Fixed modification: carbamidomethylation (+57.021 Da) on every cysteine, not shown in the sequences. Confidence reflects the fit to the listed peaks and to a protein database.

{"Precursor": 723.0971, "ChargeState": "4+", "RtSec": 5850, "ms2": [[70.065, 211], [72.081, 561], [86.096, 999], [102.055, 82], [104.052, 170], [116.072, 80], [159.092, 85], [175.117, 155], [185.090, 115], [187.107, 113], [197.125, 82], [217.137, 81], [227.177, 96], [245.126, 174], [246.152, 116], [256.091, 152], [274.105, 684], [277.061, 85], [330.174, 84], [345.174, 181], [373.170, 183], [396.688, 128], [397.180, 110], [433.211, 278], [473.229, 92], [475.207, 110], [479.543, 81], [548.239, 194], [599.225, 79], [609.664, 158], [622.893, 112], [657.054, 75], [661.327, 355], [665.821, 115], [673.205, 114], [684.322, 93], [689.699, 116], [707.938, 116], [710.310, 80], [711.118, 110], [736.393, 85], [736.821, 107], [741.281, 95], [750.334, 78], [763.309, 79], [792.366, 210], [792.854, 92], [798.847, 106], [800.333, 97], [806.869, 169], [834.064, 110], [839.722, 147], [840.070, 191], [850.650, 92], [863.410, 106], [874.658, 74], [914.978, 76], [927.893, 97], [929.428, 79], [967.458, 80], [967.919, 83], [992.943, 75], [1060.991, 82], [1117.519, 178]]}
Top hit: ASDVPSVNTDADRPEWMLLMLDSNGR [90%]
Matched intensity: 56%; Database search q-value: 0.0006; Protein: Respiratory nitrate reductase subunit alpha (narG, I3R9M9); Location: 371-396; Precursor neutral mass: 2888.359 Da; Order not shown by the fragments: A1-D3, P5-V7, N8-L18, S23-G25
Matched peaks:
y1+	175.117
y4+	433.211
y5+	548.239
y6+	661.327
y7+	792.366
y7++	396.688
y19++	1117.519
y22+++	839.722
b3+	274.105
b4+	373.170
b18++	992.943
b3-H2O+	256.091
b17-NH3++	927.893
a4+	345.174
int(PS)	185.090
int(SV)	187.107
imm. P	70.065
imm. V	72.081
imm. L/I	86.096
imm. E	102.055
imm. M	104.052
imm. W	159.092

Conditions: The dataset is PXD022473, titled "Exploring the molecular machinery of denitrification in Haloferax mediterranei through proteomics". Taxonomy: Haloferax mediterranei ATCC 33500. The sample: strain: R-4 (ATCC 33500); material: membrane fraction (detergent micelles); genotype: wild type; treatment: anaerobic with 50 mM nitrate (denitrifying); time: 6 days anaerobic incubation; medium: 20% salt water with 0.5% yeast extract; extract: Triton X-100 solubilised membrane proteins; method: reversed-phase peptide LC, positive ESI QTOF, Auto MS/MS. Protease used: trypsin. The spectra were recorded with CID fragmentation.